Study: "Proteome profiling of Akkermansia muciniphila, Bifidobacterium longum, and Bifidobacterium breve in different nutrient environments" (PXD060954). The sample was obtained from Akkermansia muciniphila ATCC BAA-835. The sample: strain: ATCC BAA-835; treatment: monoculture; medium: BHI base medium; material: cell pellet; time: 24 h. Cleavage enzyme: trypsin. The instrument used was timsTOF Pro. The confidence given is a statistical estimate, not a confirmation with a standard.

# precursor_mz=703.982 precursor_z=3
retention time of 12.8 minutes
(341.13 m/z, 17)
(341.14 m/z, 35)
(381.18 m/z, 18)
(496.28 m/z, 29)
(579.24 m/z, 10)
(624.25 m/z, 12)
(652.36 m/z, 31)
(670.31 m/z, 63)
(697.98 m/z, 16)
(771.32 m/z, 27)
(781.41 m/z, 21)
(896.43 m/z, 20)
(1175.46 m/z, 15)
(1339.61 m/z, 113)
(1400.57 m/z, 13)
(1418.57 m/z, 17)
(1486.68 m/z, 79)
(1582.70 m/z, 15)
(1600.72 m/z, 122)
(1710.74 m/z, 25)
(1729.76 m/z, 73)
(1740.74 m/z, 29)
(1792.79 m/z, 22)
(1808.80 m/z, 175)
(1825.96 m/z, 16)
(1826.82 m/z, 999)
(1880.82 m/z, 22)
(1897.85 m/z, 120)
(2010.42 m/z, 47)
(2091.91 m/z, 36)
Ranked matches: {"(-18.01)-ETAPENFGRDDDEGVSYVK": "70%"}
Neutral mass: 2108.924 Da
Fragment assignments:
  341.14 int PEN
  381.18 b4
  496.28 y4
  652.36 y6
  670.31 y12(2+)
  697.98 precursor-18(3+)
  771.32 b7
  781.41 y7
  896.43 y8
  1339.61 y12
  1486.68 y13
  1582.70 y14-18
  1600.72 y14
  1729.76 y15
  1808.80 y16-18
  1826.82 y16
  1880.82 y17-17
  1897.85 y17